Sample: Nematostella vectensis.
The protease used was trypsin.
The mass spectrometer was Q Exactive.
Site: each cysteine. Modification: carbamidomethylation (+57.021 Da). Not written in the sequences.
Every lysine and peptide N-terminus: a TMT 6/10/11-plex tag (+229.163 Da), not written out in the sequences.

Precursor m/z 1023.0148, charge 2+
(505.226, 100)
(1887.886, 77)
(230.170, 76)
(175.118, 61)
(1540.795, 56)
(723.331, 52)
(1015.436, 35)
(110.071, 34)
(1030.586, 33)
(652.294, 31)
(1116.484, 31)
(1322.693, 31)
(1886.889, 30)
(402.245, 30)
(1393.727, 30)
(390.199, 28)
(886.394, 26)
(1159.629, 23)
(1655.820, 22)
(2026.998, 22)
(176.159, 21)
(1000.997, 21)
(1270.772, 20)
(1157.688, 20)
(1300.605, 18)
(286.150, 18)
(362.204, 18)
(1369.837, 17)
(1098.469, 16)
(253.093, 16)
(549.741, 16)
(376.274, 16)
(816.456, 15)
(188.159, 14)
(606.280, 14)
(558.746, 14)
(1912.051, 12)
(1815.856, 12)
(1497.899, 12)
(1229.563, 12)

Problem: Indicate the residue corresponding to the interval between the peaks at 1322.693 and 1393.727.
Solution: The spacing comes out at 71.034. That corresponds to alanine (A), residue mass 71.037.

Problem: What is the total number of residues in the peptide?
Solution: 15 residues in total.

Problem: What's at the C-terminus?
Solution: Arginine, symbol R.

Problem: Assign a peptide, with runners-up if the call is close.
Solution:
#1 CDFAYETLATLEVQR | 99%

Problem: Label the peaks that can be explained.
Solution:
* 175.118 = y1
* 230.170 = intact tag
* 286.150 = y2-NH3
* 362.204 = a1
* 390.199 = b1
* 402.245 = y3
* 505.226 = b2
* 652.294 = b3
* 723.331 = b4
* 816.456 = y7
* 886.394 = b5
* 1015.436 = b6
* 1030.586 = y9
* 1098.469 = b7-H2O
* 1116.484 = b7
* 1159.629 = y10
* 1229.563 = b8
* 1300.605 = b9
* 1322.693 = y11
* 1393.727 = y12
* 1540.795 = y13
* 1655.820 = y14

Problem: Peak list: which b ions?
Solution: b1, b2, b3, b4, b5, b6, b7, b8 and b9.

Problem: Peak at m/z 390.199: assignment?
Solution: For m/z 390.199, the assignment is b1: the first residue (C), charge 1+.

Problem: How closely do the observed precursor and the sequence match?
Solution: Calculation gives m/z 1023.0142, hence an error of +0.6 ppm.

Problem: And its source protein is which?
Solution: Mitochondrial import receptor subunit TOM70 (NEMVEDRAFT_v1g234457, A7RTM1), residues 500 to 514.